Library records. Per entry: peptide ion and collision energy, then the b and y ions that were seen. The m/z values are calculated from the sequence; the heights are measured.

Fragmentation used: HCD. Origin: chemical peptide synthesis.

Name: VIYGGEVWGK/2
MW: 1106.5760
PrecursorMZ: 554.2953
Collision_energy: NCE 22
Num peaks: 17
147.11 1 y1
204.13 2 y2
213.16 39 b2
376.22 4 b3
390.21 3 y3
433.24 1 b4
448.22 21 y8^2+
489.28 1 y4
504.76 4 y9^2+
618.32 1 y5
619.31 1 b6
675.35 4 y6
718.38 1 b7
732.37 19 y7
895.43 100 y8
904.46 1 b8
1008.51 3 y9

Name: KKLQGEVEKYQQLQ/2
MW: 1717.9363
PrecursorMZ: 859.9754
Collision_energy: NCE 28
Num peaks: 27
147.08 12 y1
257.20 12 b2
260.16 10 y2
370.28 10 b3
388.22 7 y3
498.34 6 b4
516.28 3 y4
555.36 3 b5
602.34 2 b10^2+
666.37 8 b11^2+
679.34 3 y5
684.40 7 b6
730.40 37 b12^2+
783.47 9 b7
786.94 100 b13^2+
795.93 16 y13^2+
807.44 6 y6
912.51 11 b8
936.48 6 y7
1035.55 4 y8
1040.61 8 b9
1164.59 2 y9
1203.67 7 b10
1221.61 8 y10
1331.73 8 b11
1349.67 4 y11
1462.75 4 y12

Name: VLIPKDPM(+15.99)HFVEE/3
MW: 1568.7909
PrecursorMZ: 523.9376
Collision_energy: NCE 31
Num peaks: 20
148.06 33 y1
213.16 100 b2
277.10 10 y2
326.24 8 b3
376.17 4 y3
523.24 3 y4
524.29 10 b9^2+
574.26 6 y9^2+
597.82 5 b10^2+
622.78 81 y10^2+
660.30 6 y5
666.42 3 b6
679.33 22 y11^2+
711.88 2 b12^2+
735.87 2 y12^2+
904.39 14 y7
910.51 2 b8
1019.41 6 y8
1147.51 4 y9
1244.56 6 y10

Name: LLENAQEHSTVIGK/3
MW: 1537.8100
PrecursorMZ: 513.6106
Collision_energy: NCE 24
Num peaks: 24
147.11 1 y1
204.13 4 y2
227.18 16 b2
317.22 2 y3
356.22 1 b3
371.22 1 y7^2+
416.29 1 y4
435.74 1 y8^2+
499.77 1 y9^2+
517.33 1 y5
535.29 5 y10^2+
541.30 1 b5
562.27 1 b10^2+
592.31 16 y11^2+
604.37 2 y6
611.81 1 b11^2+
656.83 100 y12^2+
696.86 1 b13^2+
713.37 35 y13^2+
741.43 2 y7
870.47 1 y8
998.53 1 y9
1069.56 1 y10
1222.61 1 b11

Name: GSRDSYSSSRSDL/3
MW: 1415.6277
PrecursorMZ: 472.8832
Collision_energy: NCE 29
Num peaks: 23
132.10 13 y1
145.06 2 b2
247.13 2 y2
252.11 1 b5^2+
301.16 5 b3
332.67 6 y6^2+
333.65 6 b6^2+
376.18 11 y7^2+
377.16 8 b7^2+
416.19 9 b4
420.68 2 b8^2+
457.71 1 y8^2+
490.26 7 y4
503.22 30 b5
542.24 4 b10^2+
577.29 58 y5
636.79 4 y11^2+
643.27 44 b12^2+
664.33 100 y6
666.28 43 b6
751.36 92 y7
753.32 10 b7
914.42 2 y8

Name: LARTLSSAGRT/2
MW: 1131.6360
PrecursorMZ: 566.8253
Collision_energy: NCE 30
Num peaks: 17
120.07 20 y1
185.13 11 b2
341.23 27 b3
404.23 7 y4
442.28 4 b4
474.76 9 y9^2+
491.26 13 y5
507.30 100 b10^2+
510.28 5 y10^2+
555.36 9 b5
578.29 35 y6
642.39 10 b6
691.37 22 y7
729.43 9 b7
792.42 41 y8
800.46 13 b8
857.48 11 b9

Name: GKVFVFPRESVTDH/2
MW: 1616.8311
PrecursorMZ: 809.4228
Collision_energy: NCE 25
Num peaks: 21
156.08 100 y1
186.12 30 b2
271.10 24 y2
285.19 33 b3
372.15 20 y3
432.26 23 b4
531.33 28 b5
558.25 6 y5
667.33 31 y11^2+
678.40 22 b6
716.86 49 y12^2+
731.89 46 b13^2+
940.45 49 y8
1087.52 60 y9
1147.63 8 b10
1186.59 34 y10
1246.69 14 b11
1333.65 47 y11
1347.74 10 b12
1432.72 11 y12
1462.77 60 b13

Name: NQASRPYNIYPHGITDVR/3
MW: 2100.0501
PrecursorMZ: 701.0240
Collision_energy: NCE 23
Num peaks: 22
243.11 2 b2
274.19 74 y2
399.22 1 y7^2+
447.74 15 y8^2+
466.22 5 b8^2+
522.76 14 b9^2+
529.27 3 y9^2+
604.30 7 b10^2+
652.82 1 b11^2+
660.37 5 y6
721.35 6 b12^2+
749.86 3 b13^2+
797.43 3 y7
806.40 3 b14^2+
894.46 21 y15^2+
894.48 21 y8
914.44 100 b16^2+
929.98 5 y16^2+
931.44 2 b8
1044.52 6 b9
1057.54 2 y9
1207.59 10 b10